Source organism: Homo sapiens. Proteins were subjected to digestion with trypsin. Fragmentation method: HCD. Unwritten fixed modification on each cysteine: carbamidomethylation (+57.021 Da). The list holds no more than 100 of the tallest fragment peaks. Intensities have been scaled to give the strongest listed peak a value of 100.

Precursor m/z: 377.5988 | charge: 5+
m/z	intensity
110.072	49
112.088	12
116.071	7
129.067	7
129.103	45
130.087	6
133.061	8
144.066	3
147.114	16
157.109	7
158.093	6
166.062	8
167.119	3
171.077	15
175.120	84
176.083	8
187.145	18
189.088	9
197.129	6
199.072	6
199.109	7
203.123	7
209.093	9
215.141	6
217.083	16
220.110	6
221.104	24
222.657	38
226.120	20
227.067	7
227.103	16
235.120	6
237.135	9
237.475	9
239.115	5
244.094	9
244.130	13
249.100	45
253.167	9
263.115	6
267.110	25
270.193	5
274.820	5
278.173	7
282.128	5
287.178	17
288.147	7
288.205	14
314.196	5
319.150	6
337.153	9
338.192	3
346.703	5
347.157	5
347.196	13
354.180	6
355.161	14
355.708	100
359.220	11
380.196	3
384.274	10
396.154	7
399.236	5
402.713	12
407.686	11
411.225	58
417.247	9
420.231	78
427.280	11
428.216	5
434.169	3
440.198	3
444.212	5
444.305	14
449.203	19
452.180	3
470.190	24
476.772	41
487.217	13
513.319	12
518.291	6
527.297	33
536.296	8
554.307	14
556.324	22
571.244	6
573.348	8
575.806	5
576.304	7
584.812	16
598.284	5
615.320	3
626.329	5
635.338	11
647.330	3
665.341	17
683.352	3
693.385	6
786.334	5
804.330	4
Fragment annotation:
- y1 +R, 175.120
- y3 +LR, 444.305
- y3++, 222.657
- y4 +E, 573.348
- y4++, 287.178
- y5++ +H, 355.708
- y5+++, 237.475
- y6++ +E, 420.231
- y7++ +L, 476.772
- y8++ +T, 527.297
- y9++ +D, 584.812
- y10++ +T, 635.338
- b2 +KD, 244.130
- b4 +QD, 487.217
- y1-H2O, 157.109
- y1-NH3, 158.093
- y2-NH3, 314.196
- y3-NH3, 427.280
- y4-NH3, 556.324
- y4-H2O++, 278.173
- y5-NH3, 693.385
- y5-H2O++, 346.703
- y5-NH3++, 347.196
- y6-H2O++, 411.225
- y8-H2O++, 518.291
- y9-H2O++, 575.806
- y10-H2O++, 626.329
- b2-H2O, 226.120
- b2-NH3, 227.103
- b3-H2O, 354.180
- b3-NH3, 355.161
- b4-NH3, 470.190
- b5-NH3, 598.284
- b7-NH3++, 407.686
- int TL-CO, 187.145
- int TD-CO, 189.088
- int TL-H2O, 197.129
- int TD-H2O, 199.072
- int TL, 215.141
- int TD, 217.083
- int EH-CO, 239.115
- int DQ, 244.094
- int EH-H2O, 249.100
- int EH, 267.110
- int LR, 270.193
- int LEH, 380.196
- int EHE, 396.154
- int ELR, 399.236
- int HELR, 536.296
- immonium H, 110.072
- immonium R-NH3, 112.088
- y9-H2O++ isotope, 576.304
Call: KDQDKTDTLEHELRR (almost certain, 99%)
Modified residues: none | Elemental formula: C77H130N26O29 | Calculated monoisotopic mass: 1882.9497 Da | Explained intensity: 70% | Backbone bonds with an ion: 11 of 14 | Observed mass: 1882.958 Da